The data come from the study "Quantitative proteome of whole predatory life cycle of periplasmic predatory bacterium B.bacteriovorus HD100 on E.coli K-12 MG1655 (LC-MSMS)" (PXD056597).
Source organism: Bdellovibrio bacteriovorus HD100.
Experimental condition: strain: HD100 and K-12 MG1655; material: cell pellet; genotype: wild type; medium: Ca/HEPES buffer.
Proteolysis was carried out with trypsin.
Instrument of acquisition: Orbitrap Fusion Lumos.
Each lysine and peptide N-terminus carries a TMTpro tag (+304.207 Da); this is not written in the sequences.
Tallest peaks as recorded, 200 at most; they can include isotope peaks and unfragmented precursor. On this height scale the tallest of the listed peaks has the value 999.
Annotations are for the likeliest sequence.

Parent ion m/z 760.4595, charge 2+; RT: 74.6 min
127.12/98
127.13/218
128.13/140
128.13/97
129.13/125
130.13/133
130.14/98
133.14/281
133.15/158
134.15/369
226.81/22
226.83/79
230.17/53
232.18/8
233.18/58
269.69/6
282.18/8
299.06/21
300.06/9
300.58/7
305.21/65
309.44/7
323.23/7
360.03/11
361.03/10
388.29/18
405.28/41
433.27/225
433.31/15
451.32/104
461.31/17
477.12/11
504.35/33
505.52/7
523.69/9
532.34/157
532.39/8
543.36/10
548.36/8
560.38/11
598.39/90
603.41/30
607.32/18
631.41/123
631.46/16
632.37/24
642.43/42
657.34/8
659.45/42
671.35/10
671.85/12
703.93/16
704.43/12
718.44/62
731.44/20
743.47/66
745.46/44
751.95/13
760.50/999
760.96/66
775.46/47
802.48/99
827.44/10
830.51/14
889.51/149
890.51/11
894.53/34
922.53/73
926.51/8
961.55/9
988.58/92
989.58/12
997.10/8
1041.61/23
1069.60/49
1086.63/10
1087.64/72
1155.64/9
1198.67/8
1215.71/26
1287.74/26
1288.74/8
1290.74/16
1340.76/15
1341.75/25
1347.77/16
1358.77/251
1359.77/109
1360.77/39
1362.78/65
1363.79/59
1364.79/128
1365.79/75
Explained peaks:
y1 +K: 451.32
y2 +F: 598.39
y4 +GF: 802.48
y5 +S: 889.51
y6 +V: 988.58
y7 +V: 1087.64
b1 +Q: 433.27
b2 +V: 532.34
b3 +V: 631.41
b4 +S: 718.44
b5 +G: 775.46
b6 +F: 922.53
b7 +F: 1069.60
y1-H2O: 433.31
a1: 405.28
a2: 504.35
a3: 603.41
a6: 894.53
a7: 1041.61
prec-NH3^2+: 751.95
whole tag: 305.21
tag reporter: 127.12
tag reporter: 127.13
tag reporter: 128.13
tag reporter: 128.13
tag reporter: 129.13
tag reporter: 130.13
tag reporter: 130.14
tag reporter: 133.14
tag reporter: 133.15
tag reporter: 134.15
y5 isotope: 890.51
y6 isotope: 989.58
Sequence: QVVSGFFK
Conf.: very strong
Monoisotopic mass: 1518.9055 Da
Precursor error: -0.7 ppm
Matched intensity: 55%
Backbone bonds with an ion: 7 of 7
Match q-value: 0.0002
Protein: Two-component response regulator (Bd2402, Q6MKI8)
Protein positions: 633-640
Species: Bdellovibrio bacteriovorus
Precursor neutral mass: 1518.904 Da
Order not shown by the fragments: none